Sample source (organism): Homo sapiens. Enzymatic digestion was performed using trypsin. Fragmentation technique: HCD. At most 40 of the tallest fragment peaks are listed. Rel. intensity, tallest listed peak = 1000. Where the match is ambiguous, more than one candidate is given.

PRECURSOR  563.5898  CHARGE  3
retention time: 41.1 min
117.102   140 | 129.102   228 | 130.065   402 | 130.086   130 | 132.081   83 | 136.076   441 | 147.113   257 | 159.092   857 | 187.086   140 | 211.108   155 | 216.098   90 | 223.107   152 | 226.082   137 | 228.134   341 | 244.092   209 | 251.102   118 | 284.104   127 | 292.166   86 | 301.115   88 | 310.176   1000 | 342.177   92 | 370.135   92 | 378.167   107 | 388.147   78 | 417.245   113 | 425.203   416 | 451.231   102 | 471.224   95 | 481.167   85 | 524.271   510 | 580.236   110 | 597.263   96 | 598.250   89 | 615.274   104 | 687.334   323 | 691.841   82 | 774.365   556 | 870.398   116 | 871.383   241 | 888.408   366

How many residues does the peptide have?
The peptide has 14 residues.

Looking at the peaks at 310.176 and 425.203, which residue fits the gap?
That is a gap of 115.027, so it matches aspartate (D) (residue mass 115.027).

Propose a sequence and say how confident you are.
VQNEGSWNSYVDYK
P(correct): 99%
Other possibilities: n/a

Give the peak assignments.
129.102 -> y1-H2O | 130.086 -> y1-NH3 | 136.076 -> Imm-Y | 147.113 -> y1 | 159.092 -> Imm-W | 211.108 -> b2-NH3 | 216.098 -> NE-CO internal | 223.107 -> SY-CO internal | 226.082 -> NE-H2O internal | 228.134 -> b2 | 244.092 -> NE internal | 251.102 -> SY internal | 292.166 -> y2-H2O | 301.115 -> NEG internal | 310.176 -> y2 | 342.177 -> b3 | 378.167 -> YVD internal | 388.147 -> NEGS internal | 425.203 -> y3 | 471.224 -> b4 | 524.271 -> y4 | 597.263 -> b6-H2O | 598.250 -> b6-NH3 | 615.274 -> b6 | 687.334 -> y5 | 774.365 -> y6 | 870.398 -> y7-H2O | 871.383 -> y7-NH3 | 888.408 -> y7